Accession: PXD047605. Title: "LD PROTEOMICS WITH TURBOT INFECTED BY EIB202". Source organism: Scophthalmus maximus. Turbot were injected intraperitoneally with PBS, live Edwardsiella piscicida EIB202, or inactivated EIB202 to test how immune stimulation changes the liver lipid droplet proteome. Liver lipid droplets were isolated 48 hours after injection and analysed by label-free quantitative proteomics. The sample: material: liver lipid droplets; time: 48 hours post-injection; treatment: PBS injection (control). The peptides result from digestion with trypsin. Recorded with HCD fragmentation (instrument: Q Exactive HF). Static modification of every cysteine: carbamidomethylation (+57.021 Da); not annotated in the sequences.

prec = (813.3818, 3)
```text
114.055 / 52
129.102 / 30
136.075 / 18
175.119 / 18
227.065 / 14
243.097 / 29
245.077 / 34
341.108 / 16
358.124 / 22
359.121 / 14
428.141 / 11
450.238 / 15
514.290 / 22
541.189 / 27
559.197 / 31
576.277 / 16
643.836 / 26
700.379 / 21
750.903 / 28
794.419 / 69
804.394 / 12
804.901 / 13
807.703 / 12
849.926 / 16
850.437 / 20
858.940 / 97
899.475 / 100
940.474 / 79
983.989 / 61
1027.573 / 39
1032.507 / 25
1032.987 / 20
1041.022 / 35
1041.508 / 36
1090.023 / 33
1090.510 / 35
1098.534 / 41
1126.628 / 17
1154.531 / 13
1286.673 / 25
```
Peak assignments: 175.119 = y1, 899.475 = y7, 450.238 = y7^2+, 1027.573 = y8, 514.290 = y8^2+, 1126.628 = y9, 1286.673 = y10, 643.836 = y10^2+, 700.379 = y11^2+, 750.903 = y12^2+, 794.419 = y13^2+, 858.940 = y14^2+, 940.474 = y15^2+, 983.989 = y16^2+, 1041.022 = y17^2+, 1098.534 = y18^2+, 114.055 = b1, 243.097 = b2, 358.124 = b3, 559.197 = b5, 849.926 = y14-18^2+, 850.437 = y14-17^2+, 1032.507 = y17-17^2+, 1090.023 = y18-17^2+, 1154.531 = y19-17^2+, 541.189 = b5-18, 807.703 = prec-17^3+, 227.065 = int(ED-18), 245.077 = int(ED), 341.108 = int(EDN-18), 359.121 = int(EDN), 136.075 = imm(Y)
Candidates, best first:
#1 (ac)-AEDNSYESTLCVKPEVHVYR (prob. 99%)
Modified residues: acetylation on the N-terminus
Elemental formula: C105H160N28O37S
Explained intensity: 86%
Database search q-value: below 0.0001
Observed mass: 2437.124 Da
Stretches of unproven order: P14-Y19